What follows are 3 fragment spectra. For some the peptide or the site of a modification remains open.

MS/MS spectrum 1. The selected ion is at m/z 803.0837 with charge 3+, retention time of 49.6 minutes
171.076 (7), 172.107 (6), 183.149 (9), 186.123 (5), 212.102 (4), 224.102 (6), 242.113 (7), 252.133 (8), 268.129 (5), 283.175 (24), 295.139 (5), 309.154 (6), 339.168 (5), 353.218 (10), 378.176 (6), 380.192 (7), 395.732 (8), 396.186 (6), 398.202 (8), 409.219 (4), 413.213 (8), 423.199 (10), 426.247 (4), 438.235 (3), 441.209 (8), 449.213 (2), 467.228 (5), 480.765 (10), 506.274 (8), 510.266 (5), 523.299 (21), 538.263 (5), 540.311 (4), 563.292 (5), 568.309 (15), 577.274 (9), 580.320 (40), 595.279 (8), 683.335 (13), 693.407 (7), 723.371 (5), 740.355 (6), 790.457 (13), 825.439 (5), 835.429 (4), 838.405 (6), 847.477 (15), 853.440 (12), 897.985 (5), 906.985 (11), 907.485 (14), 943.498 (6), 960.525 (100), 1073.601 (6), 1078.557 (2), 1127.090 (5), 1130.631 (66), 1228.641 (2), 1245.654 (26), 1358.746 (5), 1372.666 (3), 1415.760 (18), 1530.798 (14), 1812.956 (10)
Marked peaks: {"426.247": "y4", "523.299": "y5", "580.320": "y6", "693.407": "y7", "790.457": "y8", "395.732": "y8++", "847.477": "y9", "1078.557": "y24++", "1127.090": "y25++", "252.133": "b3", "309.154": "b4", "396.186": "b5", "467.228": "b6", "409.219": "y4-NH3", "506.274": "y5-NH3", "563.292": "y6-NH3", "378.176": "b5-H2O", "449.213": "b6-H2O", "224.102": "internal-PGS-H2O", "242.113": "internal-PGS", "283.175": "internal-PGK", "339.168": "internal-PPGS", "398.202": "internal-PGKD", "568.309": "internal-PGKDGI"}
Candidate peptides:
1) GPPGSAGSPGKDGIN[+0.9840]GIPGPIGPPGPR: likely
Measured neutral mass: 2406.229 Da

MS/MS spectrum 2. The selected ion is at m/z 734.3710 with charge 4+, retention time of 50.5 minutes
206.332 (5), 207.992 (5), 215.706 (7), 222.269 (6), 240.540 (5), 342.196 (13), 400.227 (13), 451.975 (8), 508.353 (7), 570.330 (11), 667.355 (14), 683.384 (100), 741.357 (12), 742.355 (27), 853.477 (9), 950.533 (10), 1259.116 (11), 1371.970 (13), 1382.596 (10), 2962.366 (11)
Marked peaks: none
Candidate peptides: no confident match
Measured neutral mass: 2933.455 Da

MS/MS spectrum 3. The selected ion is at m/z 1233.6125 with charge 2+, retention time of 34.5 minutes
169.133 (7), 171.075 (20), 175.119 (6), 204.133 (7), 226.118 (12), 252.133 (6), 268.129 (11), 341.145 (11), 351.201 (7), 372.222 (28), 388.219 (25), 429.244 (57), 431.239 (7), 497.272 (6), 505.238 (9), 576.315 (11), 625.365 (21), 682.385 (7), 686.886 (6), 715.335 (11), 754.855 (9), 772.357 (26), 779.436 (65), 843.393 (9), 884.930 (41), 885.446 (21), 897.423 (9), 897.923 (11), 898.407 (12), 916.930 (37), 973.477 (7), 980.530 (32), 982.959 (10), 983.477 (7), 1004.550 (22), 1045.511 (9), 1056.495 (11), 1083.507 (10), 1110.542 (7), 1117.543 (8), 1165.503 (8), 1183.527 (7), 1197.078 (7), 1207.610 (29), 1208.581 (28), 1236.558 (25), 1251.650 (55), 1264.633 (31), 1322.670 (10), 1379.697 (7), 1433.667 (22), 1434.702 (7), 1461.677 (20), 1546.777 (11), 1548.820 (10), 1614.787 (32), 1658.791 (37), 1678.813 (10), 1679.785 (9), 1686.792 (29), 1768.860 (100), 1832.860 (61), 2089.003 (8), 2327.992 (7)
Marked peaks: {"204.133": "y2", "372.222": "y4", "429.244": "y5", "625.365": "y7", "682.385": "y8", "779.436": "y9", "1004.550": "y12", "1236.558": "b14", "1461.677": "b17", "1686.792": "b20", "1433.667": "a17", "1658.791": "a20", "226.118": "internal-PGA", "252.133": "internal-GPP", "351.201": "internal-PGPV"}
Candidate peptides:
1) GDRGETGPSGPPGAPGAPGAPGPVGPAGK at M+1: very likely
Modifications: none; Calculated mass: 2464.2095 Da; Bond coverage: 8 of 28; Measured neutral mass: 2465.210 Da (M+1 peak)

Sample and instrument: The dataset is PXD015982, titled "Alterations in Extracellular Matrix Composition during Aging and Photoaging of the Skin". The study examines how intrinsic aging and photoaging change the proteomic composition of the human dermal extracellular matrix. Skin from six donors in two groups (likely young and aged) was sampled at the hip, the inner arm (sun-protected) and the forearm (sun-exposed). Each sample was split into sequential cellular, soluble ECM and insoluble ECM fractions, which were analysed separately. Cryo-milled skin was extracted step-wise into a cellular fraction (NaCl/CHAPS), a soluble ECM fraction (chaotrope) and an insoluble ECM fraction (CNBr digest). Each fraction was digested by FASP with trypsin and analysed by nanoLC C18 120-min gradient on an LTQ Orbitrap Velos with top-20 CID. Sample details: organism: Homo sapiens; material: skin, forearm (sun-exposed); extract: insoluble ECM fraction (CNBr digest). Proteins were subjected to digestion with trypsin. Mass spectrometer: LTQ Orbitrap Velos. Fragmentation method: HCD.